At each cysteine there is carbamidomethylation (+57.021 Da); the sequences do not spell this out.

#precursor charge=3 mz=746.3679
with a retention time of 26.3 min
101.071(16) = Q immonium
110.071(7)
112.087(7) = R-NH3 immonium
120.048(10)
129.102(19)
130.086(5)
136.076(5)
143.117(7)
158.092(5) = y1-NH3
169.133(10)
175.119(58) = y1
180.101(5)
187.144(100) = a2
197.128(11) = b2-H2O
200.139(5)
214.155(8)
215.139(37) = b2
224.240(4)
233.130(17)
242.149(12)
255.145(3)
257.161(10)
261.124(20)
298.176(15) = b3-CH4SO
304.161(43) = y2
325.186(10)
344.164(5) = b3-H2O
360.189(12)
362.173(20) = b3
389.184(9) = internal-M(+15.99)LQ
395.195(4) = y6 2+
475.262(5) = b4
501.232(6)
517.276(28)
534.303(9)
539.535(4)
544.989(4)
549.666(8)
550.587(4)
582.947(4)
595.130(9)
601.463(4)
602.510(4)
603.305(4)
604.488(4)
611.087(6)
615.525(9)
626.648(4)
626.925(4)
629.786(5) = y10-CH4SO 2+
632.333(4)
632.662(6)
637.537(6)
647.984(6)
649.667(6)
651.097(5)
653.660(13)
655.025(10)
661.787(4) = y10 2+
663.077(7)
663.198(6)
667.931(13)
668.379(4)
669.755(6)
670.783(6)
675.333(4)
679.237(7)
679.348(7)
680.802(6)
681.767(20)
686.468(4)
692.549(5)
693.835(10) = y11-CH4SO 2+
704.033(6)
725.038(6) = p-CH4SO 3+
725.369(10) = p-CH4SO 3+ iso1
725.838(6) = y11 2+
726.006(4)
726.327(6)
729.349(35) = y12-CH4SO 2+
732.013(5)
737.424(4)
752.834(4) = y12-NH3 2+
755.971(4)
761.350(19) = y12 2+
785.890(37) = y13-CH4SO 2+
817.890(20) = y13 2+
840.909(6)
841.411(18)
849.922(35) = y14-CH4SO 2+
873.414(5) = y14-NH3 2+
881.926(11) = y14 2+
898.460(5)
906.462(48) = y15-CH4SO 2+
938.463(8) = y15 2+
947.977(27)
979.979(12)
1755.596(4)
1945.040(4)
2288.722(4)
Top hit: TLM(+15.99)LQIAKQEM(+15.99)EREAEER
Probability: 99%
Modified residues: oxidation on M3 and oxidation on M11 | Molecular formula: C91H157N27O34S2 | Share of listed intensity explained: 52% | Cleavages seen: 10 of 17 | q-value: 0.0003 | From protein: Troponin I, cardiac muscle (Tnni3, P48787) | Position in protein: 52-69 | Species: Mus musculus

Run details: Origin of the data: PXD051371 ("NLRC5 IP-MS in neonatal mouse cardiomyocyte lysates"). The material is from Mus musculus. Protein cleavage by trypsin. Which instrument and fragmentation? Q Exactive HF and HCD.